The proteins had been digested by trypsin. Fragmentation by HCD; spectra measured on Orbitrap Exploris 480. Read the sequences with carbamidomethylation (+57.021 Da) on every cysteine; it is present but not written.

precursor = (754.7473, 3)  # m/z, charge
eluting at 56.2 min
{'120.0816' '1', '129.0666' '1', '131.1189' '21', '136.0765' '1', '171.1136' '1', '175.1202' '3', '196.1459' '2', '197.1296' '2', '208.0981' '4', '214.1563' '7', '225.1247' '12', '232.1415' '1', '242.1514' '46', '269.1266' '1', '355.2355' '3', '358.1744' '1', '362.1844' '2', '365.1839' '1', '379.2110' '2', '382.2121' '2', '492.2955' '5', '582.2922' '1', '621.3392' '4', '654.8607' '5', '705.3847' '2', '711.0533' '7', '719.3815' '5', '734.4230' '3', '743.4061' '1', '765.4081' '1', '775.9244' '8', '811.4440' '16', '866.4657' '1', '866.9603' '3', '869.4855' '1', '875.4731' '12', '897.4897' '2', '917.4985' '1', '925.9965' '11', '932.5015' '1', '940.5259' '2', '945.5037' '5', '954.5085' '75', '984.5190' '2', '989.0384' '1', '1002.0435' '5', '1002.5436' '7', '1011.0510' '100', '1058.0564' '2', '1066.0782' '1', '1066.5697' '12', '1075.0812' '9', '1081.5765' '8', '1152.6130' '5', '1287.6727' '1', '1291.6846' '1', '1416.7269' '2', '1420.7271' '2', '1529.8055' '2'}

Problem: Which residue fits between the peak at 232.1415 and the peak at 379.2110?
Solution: The observed gap, 147.0695, agrees with the residue mass of phenylalanine (F), 147.0684.

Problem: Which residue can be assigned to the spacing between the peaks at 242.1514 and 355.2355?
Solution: The difference is 113.0841, which corresponds to leucine or isoleucine (L/I), residue mass 113.0841.

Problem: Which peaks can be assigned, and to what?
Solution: 175.1202 = y1 +R, 232.1415 = y2 +G, 379.2110 = y3 +F, 492.2955 = y4 +I, 621.3392 = y5 +E, 734.4230 = y6 +I, 897.4897 = y7 +Y, 984.5190 = y8 +S, 1081.5765 = y9 +P, 1152.6130 = y10 +A, 654.8607 = y11^2 +R, 719.3815 = y12^2 +E, 775.9244 = y13^2 +I, 811.4440 = y14^2 +A, 875.4731 = y15^2 +Q, 925.9965 = y16^2 +T, 954.5085 = y17^2 +G, 1011.0510 = y18^2 +I, 1075.0812 = y19^2 +Q, 242.1514 = b2 +IQ, 355.2355 = b3 +I, 362.1844 = y3-NH3, 1291.6846 = y11-NH3, 1420.7271 = y12-NH3, 866.4657 = y15-H2O^2, 866.9603 = y15-NH3^2, 945.5037 = y17-H2O^2, 1002.0435 = y18-H2O^2, 1002.5436 = y18-NH3^2, 1066.0782 = y19-H2O^2, 1066.5697 = y19-NH3^2, 225.1247 = b2-NH3, 214.1563 = a2, 171.1136 = internal IG, 358.1744 = internal GTQA, 120.0816 = immonium F, 136.0765 = immonium Y

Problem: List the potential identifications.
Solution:
  IQIGTQAIERAPSYIEIFGR (confidence 99%)

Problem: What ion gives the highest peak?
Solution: The ion y18^2 accounts for m/z 1011.0510: the last 18 residues (IGTQAIERAPSYIEIFGR), charge 2+.

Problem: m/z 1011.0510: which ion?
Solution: The peak at m/z 1011.0510 comes from y18^2, that is, the last 18 residues (IGTQAIERAPSYIEIFGR), charge 2+.

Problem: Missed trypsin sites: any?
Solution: No cut occurred after R10, so the count is 1.